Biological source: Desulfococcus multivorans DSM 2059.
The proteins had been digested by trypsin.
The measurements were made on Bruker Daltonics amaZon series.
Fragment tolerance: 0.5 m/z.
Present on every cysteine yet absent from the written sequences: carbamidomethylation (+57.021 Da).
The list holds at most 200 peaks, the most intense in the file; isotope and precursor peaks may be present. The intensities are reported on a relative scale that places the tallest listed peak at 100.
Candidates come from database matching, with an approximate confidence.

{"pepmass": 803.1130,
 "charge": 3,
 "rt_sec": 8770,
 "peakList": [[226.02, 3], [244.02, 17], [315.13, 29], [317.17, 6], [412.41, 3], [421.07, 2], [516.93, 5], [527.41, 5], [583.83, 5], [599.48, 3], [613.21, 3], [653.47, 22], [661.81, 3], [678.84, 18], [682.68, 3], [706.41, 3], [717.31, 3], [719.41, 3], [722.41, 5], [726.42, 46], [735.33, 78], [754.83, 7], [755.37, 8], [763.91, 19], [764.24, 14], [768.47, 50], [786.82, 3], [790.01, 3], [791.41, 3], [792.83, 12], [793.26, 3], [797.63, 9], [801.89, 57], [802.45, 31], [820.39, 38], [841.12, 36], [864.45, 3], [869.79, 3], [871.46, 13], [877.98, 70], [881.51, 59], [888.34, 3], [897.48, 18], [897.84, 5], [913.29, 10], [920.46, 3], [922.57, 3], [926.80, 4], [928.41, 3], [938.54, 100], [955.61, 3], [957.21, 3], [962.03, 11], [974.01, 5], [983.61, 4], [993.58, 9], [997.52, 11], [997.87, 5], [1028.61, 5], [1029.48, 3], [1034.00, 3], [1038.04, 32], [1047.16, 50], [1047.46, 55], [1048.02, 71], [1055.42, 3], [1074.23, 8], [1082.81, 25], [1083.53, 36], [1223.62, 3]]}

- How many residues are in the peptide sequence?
  25 residues in total.

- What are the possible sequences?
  {"KVASVEIPTMGAGDLGLDPAAVAPK": "99%"}

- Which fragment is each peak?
  244.02 y2 | 315.13 y3 | 653.47 y7 | 678.84 b14^2 | 726.42 b15-H2O^2 | 735.33 b15^2 | 763.91 b16^2 | 768.47 y8 | 792.83 y17^2 | 820.39 b17^2 | 841.12 y18^2 | 864.45 y9-NH3 | 877.98 b18^2 | 881.51 y9 | 897.48 y19^2 or a9 | 920.46 y10-H2O | 938.54 y10 | 962.03 y20^2 or b20^2 | 997.52 b21^2 | 1038.04 b22-H2O^2 | 1047.46 b22^2 | 1082.81 b23^2

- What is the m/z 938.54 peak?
  The peak at m/z 938.54 is assigned to y10, which represents the last 10 residues (GLDPAAVAPK), charge 1+.

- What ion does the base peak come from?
  m/z 938.54: y10, the last 10 residues (GLDPAAVAPK), charge 1+.

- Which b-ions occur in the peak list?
  b14, b15, b16, b17, b18, b21, b22 and b23.